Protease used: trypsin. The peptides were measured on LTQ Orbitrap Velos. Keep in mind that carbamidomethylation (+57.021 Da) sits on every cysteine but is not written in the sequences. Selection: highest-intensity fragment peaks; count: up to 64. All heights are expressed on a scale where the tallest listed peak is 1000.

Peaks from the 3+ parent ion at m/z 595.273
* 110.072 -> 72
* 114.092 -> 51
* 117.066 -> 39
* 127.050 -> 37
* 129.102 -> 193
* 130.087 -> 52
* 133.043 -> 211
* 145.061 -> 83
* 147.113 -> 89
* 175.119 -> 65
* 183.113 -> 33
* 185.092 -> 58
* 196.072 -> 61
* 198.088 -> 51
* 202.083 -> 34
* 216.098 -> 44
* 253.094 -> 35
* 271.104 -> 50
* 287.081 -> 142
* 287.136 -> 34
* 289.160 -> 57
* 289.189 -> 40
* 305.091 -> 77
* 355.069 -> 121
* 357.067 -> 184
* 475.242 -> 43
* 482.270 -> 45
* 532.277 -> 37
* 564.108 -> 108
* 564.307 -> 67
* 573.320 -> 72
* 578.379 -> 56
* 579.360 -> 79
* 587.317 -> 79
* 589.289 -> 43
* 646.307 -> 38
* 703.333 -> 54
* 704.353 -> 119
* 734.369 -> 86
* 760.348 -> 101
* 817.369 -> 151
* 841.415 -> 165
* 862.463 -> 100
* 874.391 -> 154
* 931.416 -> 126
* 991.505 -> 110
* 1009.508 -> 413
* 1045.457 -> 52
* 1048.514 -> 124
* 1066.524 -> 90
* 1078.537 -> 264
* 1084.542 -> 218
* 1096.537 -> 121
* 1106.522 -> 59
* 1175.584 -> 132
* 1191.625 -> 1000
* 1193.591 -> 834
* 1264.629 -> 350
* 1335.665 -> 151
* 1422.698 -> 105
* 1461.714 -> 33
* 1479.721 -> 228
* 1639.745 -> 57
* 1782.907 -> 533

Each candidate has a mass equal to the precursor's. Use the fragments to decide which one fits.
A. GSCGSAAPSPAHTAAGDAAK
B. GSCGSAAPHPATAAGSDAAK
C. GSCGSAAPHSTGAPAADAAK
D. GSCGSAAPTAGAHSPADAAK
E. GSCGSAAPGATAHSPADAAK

A

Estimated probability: 99%
Explained peaks:
1193.59	y(13)
1009.51	y(11)
1264.63	y(14)
1078.54	y(12)-H2O
1479.72	y(17)
133.04	C(cam) immonium
129.10	y(1)-H2O
841.42	y(9)
1335.67	y(15)
287.08	b(3)-H2O
1175.58	y(13)-H2O
1096.54	y(12)
704.35	y(8)
1422.70	y(16)
147.11	y(1)
145.06	b(2)
305.09	b(3)
110.07	H immonium
185.09	int PS
1639.75	y(18)
703.33	y(16)-NH3^2
130.09	y(1)-NH3
198.09	int GSA-H2O
216.10	int GSA
289.19	y(3)
117.07	a(2)
127.05	b(2)-H2O
532.28	y(6)
287.14	int GSAA
1461.71	y(17)-H2O